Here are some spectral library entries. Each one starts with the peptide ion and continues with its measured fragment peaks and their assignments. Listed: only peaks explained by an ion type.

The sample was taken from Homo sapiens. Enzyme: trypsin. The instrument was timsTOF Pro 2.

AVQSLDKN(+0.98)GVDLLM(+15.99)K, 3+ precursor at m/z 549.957
407.23 / 27 y3
635.34 / 56 y5
730.38 / 29 y13-H2O^2+
730.88 / 100 y13-NH3^2+
739.38 / 47 y13^2+
742.40 / 14 b7
791.43 / 29 y7
842.46 / 30 y8-CH4SO
906.46 / 34 y8
914.45 / 13 b9
1349.69 / 64 y12
1413.75 / 65 y13-CH4SO
Conf.: 0.99